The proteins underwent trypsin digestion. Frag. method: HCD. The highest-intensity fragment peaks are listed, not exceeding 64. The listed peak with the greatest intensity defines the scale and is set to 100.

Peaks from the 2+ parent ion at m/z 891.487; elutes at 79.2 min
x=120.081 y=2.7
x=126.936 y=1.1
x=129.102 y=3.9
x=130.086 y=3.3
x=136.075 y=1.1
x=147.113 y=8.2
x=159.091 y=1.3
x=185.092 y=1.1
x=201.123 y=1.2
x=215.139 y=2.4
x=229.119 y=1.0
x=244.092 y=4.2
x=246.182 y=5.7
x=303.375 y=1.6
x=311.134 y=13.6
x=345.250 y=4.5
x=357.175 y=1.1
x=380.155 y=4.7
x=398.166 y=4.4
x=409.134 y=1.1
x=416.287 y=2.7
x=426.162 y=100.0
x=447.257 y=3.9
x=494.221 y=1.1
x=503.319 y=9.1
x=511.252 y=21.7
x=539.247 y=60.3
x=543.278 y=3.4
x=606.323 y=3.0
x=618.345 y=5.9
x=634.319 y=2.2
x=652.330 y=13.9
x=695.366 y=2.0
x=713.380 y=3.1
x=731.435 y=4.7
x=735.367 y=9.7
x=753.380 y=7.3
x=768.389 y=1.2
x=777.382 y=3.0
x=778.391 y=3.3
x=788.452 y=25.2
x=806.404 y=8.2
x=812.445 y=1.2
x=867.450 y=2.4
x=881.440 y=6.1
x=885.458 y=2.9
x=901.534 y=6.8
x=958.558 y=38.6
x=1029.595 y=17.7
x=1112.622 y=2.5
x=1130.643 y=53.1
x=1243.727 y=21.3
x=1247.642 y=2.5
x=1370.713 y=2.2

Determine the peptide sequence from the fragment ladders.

The neutral mass is 1780.959 Da for the 2+ precursor at m/z 891.487.

Beginning at water plus a proton (19.018), read the y ions from the C-terminus:
y1 147.113: +128.095 = K
y2 246.182: +99.069 = V
y3 345.250: +99.068 = V
y4 416.287: +71.037 = A
y5 503.319: +87.032 = S
y6 618.345: +115.026 = D
y7 731.435: +113.090 = L/I
y8 788.452: +57.017 = G
y9 901.534: +113.082 = L/I
y10 958.558: +57.024 = G
y11 1029.595: +71.037 = A
y12 1130.643: +101.048 = T
y13 1243.727: +113.084 = L/I
What is left from the last y ion to MH+: 538.24 = a gap (residues unknown)

b-ion ladder, read starting at the N-terminus, from a single proton (1.007):
b? 311.134: +310.127 = a gap (could be F + Y, in either order)
b? 426.162: +115.028 = D
b? 539.247: +113.085 = L/I
b? 652.330: +113.083 = L/I
b? 753.380: +101.050 = T
b? 881.440: +128.060 = a gap (could be Q, or A + G, in either order)

Reading, N- to C-terminus: {310.127}DLLTAGLGLDSAVVK (unresolved stretches are given as masses). Mass does not tell L from I, so L stands for either.

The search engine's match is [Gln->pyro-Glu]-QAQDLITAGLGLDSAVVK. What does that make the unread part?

310.127 Da is [Gln->pyro-Glu]-QAQ, whose residues add up to 310.128.
Total: 1780.957 Da calculated, 1780.959 Da from the precursor.

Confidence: 0.99
Peak identities: y1+ (147.113); y2+ (246.182); y3+ (345.250); y4+ (416.287); y5+ (503.319); y6+ (618.345); y7+ (731.435); y8+ (788.452); y9+ (901.534); y10+ (958.558); y11+ (1029.595); y12+ (1130.643); y13+ (1243.727); b3+ (311.134); b4+ (426.162); b5+ (539.247); b6+ (652.330); b7+ (753.380); b9+ (881.440); y1-H2O+ (129.102); y1-NH3+ (130.086); b4-NH3+ (409.134); b6-H2O+ (634.319); b7-H2O+ (735.367); b8-H2O+ (806.404); a4+ (398.166); a5+ (511.252); int(DL-CO) (201.123); int(IT) (215.139); int(DL) (229.119); int(QD) (244.092); int(QDL) (357.175)